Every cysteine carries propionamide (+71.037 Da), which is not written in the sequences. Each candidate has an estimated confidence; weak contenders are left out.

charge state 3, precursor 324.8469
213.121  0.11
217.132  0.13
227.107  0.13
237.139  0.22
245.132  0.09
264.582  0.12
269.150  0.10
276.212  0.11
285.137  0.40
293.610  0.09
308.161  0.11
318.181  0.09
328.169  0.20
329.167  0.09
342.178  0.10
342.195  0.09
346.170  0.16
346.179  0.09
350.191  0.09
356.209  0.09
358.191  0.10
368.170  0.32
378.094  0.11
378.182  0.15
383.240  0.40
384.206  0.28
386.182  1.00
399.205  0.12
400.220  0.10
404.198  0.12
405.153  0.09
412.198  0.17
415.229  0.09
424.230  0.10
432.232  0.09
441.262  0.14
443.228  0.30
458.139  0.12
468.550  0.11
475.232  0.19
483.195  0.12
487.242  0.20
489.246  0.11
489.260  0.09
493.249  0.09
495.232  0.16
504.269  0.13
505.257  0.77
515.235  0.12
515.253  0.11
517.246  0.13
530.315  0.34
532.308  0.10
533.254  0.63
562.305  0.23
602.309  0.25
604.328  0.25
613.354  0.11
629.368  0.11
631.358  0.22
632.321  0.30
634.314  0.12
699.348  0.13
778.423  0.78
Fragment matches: 383.240 is y3+, 530.315 is y4+, 631.358 is y5+, 778.423 is y6+, 342.178 is b3+, 443.228 is b4+, 613.354 is y5-H2O+
Shortlist:
* PPFTFHVK (high)
PTMs: none
Formula: C49H69N11O10
Mass error: -4.1 ppm
Protein: Caveolae-associated protein 1 (CAVIN1, Q6NZI2)
Location: 319-326
Termini: one end was not made by the enzyme
Residues whose order the peaks leave open: H6-K8

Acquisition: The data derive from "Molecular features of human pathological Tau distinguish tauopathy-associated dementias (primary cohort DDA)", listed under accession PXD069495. The biological material was derived from Homo sapiens. Cortex homogenised, sarkosyl-insoluble fraction isolated by ultracentrifugation, FASP trypsin digestion with acrylamide alkylation, C18 desalting; nanoElute C18 90 min gradient on timsTOF Pro in DDA-PASEF mode. Sample conditions: material: cerebral cortex; clinical group: chronic traumatic encephalopathy; extract: sarkosyl-insoluble fraction. The protease used was trypsin. The instrument used was timsTOF Pro.